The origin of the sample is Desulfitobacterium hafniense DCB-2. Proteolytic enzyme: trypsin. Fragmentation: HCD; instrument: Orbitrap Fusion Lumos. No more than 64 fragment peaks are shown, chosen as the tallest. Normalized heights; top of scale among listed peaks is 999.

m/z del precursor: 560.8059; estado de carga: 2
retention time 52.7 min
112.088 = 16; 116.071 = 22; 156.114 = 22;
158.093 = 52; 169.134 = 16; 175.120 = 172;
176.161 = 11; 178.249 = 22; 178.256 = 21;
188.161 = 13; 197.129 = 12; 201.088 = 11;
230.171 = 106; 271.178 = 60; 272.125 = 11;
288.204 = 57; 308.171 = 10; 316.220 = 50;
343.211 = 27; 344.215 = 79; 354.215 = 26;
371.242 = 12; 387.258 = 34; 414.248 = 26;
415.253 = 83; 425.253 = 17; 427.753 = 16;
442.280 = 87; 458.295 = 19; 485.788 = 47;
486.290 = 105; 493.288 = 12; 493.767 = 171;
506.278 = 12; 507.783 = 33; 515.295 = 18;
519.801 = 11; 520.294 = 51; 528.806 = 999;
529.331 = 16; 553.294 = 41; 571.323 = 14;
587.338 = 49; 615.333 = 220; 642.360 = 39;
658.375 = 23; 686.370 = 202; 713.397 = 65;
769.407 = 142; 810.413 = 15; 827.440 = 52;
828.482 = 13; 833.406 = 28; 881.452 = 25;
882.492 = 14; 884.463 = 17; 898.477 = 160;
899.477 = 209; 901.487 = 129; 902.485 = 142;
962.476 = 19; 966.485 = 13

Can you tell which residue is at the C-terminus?
R = arginine.

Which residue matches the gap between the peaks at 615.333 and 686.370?
The match is alanine (A): gap 71.037, residue mass 71.037.

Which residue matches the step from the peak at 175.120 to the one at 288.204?
For a gap of 113.084, the match is leucine or isoleucine (L/I), with residue mass 113.084.

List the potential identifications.
(tmt)-NAAEAM(ox)LR (0.99)

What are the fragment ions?
112.09	imm(R-NH3)
158.09	y1-NH3
175.12	y1
230.17	cleaved tag
271.18	y2-NH3
272.13	internal-AAE
288.20	y2
316.22	a1
344.22	b1
371.24	y3-CH4SO
387.26	a2
415.25	b2
442.28	y4-CH4SO
458.30	a3
486.29	b3
506.28	y4
528.81	precursor-CH4SO++
571.32	y5-CH4SO
587.34	a4
615.33	b4
642.36	y6-CH4SO
658.38	a5
686.37	b5
713.40	y7-CH4SO
769.41	b6-CH4SO
833.41	b6
882.49	b7-CH4SO

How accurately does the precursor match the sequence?
Referenced to the computed m/z of 560.8027, the error is +5.6 ppm.

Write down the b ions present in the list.
b1, b2, b3, b4, b5 and b6.

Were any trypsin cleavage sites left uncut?
No, none.